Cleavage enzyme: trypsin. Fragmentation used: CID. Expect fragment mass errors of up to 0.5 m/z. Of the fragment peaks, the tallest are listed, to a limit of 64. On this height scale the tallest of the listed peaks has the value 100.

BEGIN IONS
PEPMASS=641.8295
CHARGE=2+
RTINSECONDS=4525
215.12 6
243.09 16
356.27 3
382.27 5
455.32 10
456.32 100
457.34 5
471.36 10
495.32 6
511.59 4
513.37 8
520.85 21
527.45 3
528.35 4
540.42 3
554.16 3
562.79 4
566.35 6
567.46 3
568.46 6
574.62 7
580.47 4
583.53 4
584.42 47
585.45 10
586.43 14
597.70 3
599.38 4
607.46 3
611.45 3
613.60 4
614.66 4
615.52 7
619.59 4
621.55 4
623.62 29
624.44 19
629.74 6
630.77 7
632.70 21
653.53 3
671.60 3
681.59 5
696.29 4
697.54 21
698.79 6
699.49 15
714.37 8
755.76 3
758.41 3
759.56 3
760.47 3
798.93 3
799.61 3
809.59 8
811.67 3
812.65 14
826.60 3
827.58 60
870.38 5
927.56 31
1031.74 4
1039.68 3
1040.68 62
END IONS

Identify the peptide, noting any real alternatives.
- IELDDIQPSSR(+10) - very high

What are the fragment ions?
243.09 b2, 356.27 b3, 455.32 y8-H2O^2, 456.32 y4, 457.34 y4 iso1, 471.36 b4, 520.85 y9^2, 566.35 y5-H2O, 568.46 b5-H2O, 584.42 y5, 586.43 b5, 632.70 precursor-H2O^2, 697.54 y6, 699.49 b6, 809.59 b7-H2O, 812.65 y7, 827.58 b7, 927.56 y8, 1040.68 y9

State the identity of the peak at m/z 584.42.
The ion y5 gives the peak at m/z 584.42; it corresponds to the last 5 residues (QPSSR), charge 1+.

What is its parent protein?
ABC transporter ATP-binding protein (NWMN_1303, A0A0H3KCP0), residues 292 to 302.

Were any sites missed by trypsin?
It has none.